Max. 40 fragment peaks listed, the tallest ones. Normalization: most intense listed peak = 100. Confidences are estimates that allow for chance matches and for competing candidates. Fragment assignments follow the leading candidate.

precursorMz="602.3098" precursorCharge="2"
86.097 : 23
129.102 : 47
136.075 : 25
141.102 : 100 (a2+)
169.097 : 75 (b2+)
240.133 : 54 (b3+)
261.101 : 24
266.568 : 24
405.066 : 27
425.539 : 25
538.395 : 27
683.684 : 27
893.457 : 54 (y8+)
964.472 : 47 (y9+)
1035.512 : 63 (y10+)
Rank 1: PAAASVAFQGER - fairly high
Modifications: none
Chemical formula: C52H82N16O17
Calculated mass: 1202.6044 Da
Precursor mass error: +0.5 ppm
Intensity explained: 61%
Bonds covered: 3 of 11
Protein's organism: Nitrososphaera viennensis
Neutral mass: 1202.605 Da
Order not shown by the fragments: P1-A2, S5-R12

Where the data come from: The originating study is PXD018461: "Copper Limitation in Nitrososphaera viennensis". Species of origin: Nitrososphaera viennensis EN76. Experimental condition: strain: EN76; material: cells; treatment: copper limitation (TETA chelator); time: 13 days; extract: TRIzol protein extract. Cleavage enzyme: trypsin. The peptides were measured on Q Exactive Plus. Fragments with a clear isotope pattern were recalculated as singly charged ions.